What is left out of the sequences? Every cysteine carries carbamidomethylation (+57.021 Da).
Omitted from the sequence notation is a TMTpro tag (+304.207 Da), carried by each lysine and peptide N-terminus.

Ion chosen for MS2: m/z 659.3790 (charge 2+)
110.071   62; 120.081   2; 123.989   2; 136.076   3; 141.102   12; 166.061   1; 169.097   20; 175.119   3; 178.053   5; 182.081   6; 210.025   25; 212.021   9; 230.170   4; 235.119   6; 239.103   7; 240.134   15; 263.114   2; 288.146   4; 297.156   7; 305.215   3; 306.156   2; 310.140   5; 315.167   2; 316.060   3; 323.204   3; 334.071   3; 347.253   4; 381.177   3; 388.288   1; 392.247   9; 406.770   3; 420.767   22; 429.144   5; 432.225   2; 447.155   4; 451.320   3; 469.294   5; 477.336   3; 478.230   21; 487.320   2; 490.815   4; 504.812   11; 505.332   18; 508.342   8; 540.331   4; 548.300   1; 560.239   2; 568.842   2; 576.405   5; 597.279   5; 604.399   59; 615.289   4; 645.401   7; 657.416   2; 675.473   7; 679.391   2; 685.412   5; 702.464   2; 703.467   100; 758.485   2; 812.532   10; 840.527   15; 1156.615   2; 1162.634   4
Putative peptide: SIVVHPAAGY 99%
Mods: only the fixed ones
Precursor error: +1.6 ppm
Backbone bonds with an ion: 9 of 9
Source protein: Low-density lipoprotein receptor-related protein 2 (Lrp2, A2ARV4)
Measured neutral mass: 1316.743 Da
Cleavage: one end was not made by the enzyme
Assignments:
  110.071 immonium H
  136.076 immonium Y
  141.102 PA-CO internal
  169.097 PA internal
  182.081 y1
  235.119 HP internal
  239.103 y2
  240.134 PAA internal
  297.156 PAAG internal
  305.215 intact tag
  306.156 HPA internal
  310.140 y3
  381.177 y4
  392.247 b1
  420.767 b5++
  469.294 b6++
  477.336 a2
  478.230 y5
  487.320 b2-H2O
  504.812 b7++
  505.332 b2
  540.331 b8++
  568.842 b9++
  576.405 a3
  604.399 b3
  615.289 y6
  675.473 a4
  703.467 b4
  812.532 a5
  840.527 b5

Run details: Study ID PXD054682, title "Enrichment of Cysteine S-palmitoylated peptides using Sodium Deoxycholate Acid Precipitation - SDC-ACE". Species listed for the study: Acyrthosiphon pisum and Mus musculus. Sample details: material: tissue membrane protein fraction (pooled TMT mix of six tissues); tmt channels: kidney, heart, brain, liver, brown adipose tissue, white adipose tissue (2 replicates each), tissue mixture; extract: SDC-ACE enriched de-palmitoylated peptides; method: TMTpro labelling, high pH RP fractionation, Orbitrap Exploris 480, HCD; fraction: high pH fraction 04. The proteins were cleaved with trypsin. Fragmentation = HCD.